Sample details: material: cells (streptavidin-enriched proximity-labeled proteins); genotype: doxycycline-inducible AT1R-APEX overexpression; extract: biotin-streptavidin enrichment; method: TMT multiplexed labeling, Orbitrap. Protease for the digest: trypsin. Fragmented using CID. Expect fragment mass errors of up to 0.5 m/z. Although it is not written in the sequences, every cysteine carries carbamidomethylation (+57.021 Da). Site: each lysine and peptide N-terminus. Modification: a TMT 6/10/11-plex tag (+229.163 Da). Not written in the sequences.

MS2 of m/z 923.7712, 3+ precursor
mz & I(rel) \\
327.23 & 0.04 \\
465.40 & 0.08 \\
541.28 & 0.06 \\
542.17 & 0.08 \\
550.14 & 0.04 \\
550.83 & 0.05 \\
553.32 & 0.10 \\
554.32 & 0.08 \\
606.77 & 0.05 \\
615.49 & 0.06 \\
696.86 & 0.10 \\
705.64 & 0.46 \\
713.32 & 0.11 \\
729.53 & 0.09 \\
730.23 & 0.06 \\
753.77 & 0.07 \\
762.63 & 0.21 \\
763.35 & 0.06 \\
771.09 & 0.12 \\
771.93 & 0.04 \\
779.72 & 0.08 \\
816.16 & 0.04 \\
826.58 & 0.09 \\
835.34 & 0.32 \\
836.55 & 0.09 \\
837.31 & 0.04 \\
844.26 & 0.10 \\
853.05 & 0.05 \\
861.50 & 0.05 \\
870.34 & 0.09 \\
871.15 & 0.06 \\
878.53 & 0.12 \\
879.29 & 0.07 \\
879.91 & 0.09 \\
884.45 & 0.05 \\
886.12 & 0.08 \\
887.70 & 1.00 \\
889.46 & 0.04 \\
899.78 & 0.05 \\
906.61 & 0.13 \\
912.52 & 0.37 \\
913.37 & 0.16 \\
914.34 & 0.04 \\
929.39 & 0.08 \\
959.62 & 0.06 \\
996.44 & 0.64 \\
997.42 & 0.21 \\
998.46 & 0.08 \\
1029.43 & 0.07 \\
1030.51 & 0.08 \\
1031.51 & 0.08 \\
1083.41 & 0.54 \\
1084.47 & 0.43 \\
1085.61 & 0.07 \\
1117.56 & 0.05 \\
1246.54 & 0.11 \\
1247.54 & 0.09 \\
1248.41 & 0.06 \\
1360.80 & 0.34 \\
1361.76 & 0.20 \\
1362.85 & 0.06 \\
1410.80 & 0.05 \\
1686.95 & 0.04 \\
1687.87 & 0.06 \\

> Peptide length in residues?
Peptide length = 21 residues.

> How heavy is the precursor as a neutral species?
Using (m/z − 1.00728) × 3, the mass is 2768.292 Da.

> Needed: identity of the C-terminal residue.
R = arginine.

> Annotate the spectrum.
553.32 [y4], 713.32 [y5], 996.44 [y7], 1083.41 [y8], 542.17 [y8^2], 705.64 [y11^2], 762.63 [y12^2], 826.58 [y13^2], 870.34 [y14^2], 929.39 [b6], 1030.51 [b7], 1117.56 [b8], 1246.54 [b9], 1360.80 [b10], 729.53 [b11^2], 779.72 [b12^2], 1686.95 [b13], 844.26 [b13^2], 887.70 [b14^2], 861.50 [y14-H2O^2], 771.09 [b12-H2O^2], 835.34 [b13-H2O^2], 878.53 [b14-H2O^2], 912.52 [b6-NH3 or y15-NH3^2], 997.42 [y7 iso1], 1084.47 [y8 iso1], 1247.54 [b9 iso1], 1361.76 [b10 iso1], 1687.87 [b13 iso1]

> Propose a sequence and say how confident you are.
LELTNETSENPTQSPWCSQYR - 99%

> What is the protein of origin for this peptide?
Mitotic checkpoint serine/threonine-protein kinase BUB1 beta (BUB1B, O60566), residues 707 to 727.